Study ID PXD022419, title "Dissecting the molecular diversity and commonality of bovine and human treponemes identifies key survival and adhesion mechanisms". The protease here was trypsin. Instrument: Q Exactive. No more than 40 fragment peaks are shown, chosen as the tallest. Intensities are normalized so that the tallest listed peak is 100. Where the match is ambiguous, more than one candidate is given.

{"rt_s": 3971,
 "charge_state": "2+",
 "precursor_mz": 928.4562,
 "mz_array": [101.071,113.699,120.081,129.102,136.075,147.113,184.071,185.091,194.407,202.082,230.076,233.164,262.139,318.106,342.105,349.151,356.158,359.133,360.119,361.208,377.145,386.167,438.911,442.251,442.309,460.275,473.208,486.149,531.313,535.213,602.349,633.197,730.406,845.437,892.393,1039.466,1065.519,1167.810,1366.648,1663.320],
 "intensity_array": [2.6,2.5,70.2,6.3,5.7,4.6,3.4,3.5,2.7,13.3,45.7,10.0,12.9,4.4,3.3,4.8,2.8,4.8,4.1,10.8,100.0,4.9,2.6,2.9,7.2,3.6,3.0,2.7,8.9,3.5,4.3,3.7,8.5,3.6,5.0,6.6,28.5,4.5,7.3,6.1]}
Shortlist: {"NDFISTIGYDGAAAVVDK": "near certain"}
Modified residues: none
Molecular formula: C82H126N20O29
Calculated monoisotopic mass: 1854.9000 Da
Precursor error: -1.1 ppm
Share of listed intensity explained: 78%
Bonds covered: 11 of 17
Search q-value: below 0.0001
From protein: Uncharacterized protein (HMPREF9195_01627, A0AA87NLZ3)
Stretches of unproven order: N1-D2, I4-I7, G8-Y9, G11-A12
Peak identities:
| m/z | ion |
|---|---|
| 147.113 | y1 |
| 262.139 | y2 |
| 361.208 | y3 |
| 460.275 | y4 |
| 531.313 | y5 |
| 602.349 | y6 |
| 730.406 | y8 |
| 845.437 | y9 |
| 1065.519 | y11 |
| 230.076 | b2 |
| 377.145 | b3 |
| 129.102 | y1-18 |
| 359.133 | b3-18 |
| 360.119 | b3-17 |
| 202.082 | a2 |
| 349.151 | a3 |
| 120.081 | F immonium |
| 136.075 | Y immonium |